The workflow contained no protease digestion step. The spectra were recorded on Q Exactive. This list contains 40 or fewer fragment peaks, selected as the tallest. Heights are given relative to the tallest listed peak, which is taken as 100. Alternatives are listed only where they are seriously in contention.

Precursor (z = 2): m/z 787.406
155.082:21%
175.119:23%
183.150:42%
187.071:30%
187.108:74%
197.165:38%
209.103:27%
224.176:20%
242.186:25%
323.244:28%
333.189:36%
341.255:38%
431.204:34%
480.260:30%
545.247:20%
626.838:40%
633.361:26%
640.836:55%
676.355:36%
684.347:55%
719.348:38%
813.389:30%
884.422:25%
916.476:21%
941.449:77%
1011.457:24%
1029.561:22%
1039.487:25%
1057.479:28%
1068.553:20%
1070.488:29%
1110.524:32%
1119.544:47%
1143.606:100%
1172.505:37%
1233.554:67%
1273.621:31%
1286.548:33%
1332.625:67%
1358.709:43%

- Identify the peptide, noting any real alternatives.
  KIVYEGPELNHAFG (confident)

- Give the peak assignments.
  1143.606	b_10
941.449	y_9
1332.625	y_12
1233.554	y_11
640.836	b_11++
341.255	b_3
676.355	b_12++
431.204	y_4
187.071	int(EG)
1070.488	y_10
323.244	b_3-H2O
209.103	int(HA)
633.361	b_5
884.422	y_8
242.186	b_2
1029.561	b_9
916.476	b_8
155.082	int(GP)
545.247	y_5
224.176	b_2-H2O